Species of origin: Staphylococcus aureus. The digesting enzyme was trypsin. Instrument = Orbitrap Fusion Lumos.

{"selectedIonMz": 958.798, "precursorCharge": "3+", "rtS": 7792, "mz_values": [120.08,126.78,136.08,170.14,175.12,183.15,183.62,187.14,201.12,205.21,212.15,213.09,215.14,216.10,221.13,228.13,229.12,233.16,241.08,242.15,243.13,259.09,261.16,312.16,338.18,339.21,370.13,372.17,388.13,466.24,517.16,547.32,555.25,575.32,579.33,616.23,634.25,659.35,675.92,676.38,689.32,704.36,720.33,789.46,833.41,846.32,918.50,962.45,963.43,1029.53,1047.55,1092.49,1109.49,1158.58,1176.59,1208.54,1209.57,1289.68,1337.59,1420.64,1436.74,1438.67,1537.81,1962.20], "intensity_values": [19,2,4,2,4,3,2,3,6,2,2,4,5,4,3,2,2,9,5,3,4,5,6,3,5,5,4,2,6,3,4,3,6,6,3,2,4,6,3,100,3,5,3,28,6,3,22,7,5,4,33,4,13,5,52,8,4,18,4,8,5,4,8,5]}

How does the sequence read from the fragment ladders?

In neutral form, the 3+ precursor at m/z 958.798 has a mass of 2873.372 Da.

Stepping through the y ions from the C-terminus, beginning from water plus a proton (19.018):
y1 175.12: +156.10 = R
y2 338.18: +163.06 = Y
y3 466.24: +128.06 = Q
y4 579.33: +113.09 = L/I
y5 676.38: +97.05 = P
y6 789.46: +113.08 = L/I
y7 918.50: +129.04 = E
y8 1047.55: +129.05 = E
y9 1176.59: +129.04 = E
y10 1289.68: +113.09 = L/I
y11 1436.74: +147.06 = F
y12 1537.81: +101.07 = T
Between the last y ion and the whole peptide (MH+): 1336.57 = a gap, left open

b series, N-terminal residue first, counted from a proton (1.007):
b2 261.16: +260.15 = tentatively F + L/I, order unknown
b ion 575.32: +314.16 = tentatively K + W, order unknown
b ion 704.36: +129.04 = E
b ion 833.41: +129.05 = E
b ion 962.45: +129.04 = E
b ion 1109.49: +147.04 = M(+15.99)
b ion 1208.54: +99.05 = V
b ion 1337.59: +129.05 = E

What the steps support is {260.15}{314.16}EEEM(ox)VETFLEEELPLQYR; they leave the rest open. L stands for leucine or isoleucine, which have the same mass.

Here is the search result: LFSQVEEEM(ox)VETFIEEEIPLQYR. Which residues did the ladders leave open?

LF accounts for the 260.15 gap (calc. 260.152).
SQV accounts for the 314.16 gap (calc. 314.159).
Peptide mass: 2873.368 Da (calculated).

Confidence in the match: 99%
Annotated peaks: 120.08 imm(F); 136.08 imm(Y); 175.12 y1; 201.12 int(VE-CO); 215.14 int(IE-CO); 216.10 int(SQ); 228.13 int(QV); 229.12 int(VE); 233.16 a2; 241.08 int(EE-H2O); 242.15 int(LQ); 243.13 int(IE); 259.09 int(EE); 261.16 b2; 338.18 y2; 339.21 int(PLQ); 466.24 y3; 547.32 a5; 575.32 b5; 579.33 y4; 659.35 y5-NH3; 676.38 y5; 704.36 b6; 789.46 y6; 833.41 b7; 918.50 y7; 962.45 b8; 1029.53 y8-H2O; 1047.55 y8; 1109.49 b9; 1158.58 y9-H2O; 1176.59 y9; 1208.54 b10; 1289.68 y10; 1337.59 b11; 1420.64 b12-H2O; 1436.74 y11; 1537.81 y12